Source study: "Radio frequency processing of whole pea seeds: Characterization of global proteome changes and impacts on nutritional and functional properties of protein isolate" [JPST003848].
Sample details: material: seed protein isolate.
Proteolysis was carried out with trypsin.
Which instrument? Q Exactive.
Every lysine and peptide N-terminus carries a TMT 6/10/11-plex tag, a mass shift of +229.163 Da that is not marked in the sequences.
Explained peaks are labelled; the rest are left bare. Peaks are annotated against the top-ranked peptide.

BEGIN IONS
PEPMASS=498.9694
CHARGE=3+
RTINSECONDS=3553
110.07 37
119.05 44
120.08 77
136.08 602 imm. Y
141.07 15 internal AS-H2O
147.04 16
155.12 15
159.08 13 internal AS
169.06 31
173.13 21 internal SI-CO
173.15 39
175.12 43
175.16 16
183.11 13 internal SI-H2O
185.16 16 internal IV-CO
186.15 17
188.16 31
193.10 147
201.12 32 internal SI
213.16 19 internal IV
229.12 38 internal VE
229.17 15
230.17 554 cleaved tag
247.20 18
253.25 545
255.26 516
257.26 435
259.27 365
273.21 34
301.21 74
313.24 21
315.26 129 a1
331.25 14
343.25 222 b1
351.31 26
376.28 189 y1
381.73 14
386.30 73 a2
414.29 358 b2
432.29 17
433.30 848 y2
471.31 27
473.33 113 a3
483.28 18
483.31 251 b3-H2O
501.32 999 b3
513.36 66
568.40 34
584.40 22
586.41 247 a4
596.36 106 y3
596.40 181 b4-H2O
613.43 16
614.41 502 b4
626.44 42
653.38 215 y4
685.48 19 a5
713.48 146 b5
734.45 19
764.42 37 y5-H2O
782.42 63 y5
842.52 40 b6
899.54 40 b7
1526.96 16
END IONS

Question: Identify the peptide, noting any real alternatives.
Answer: IASIVEGYGK
Confidence in the match: confident, 99%
Also possible: none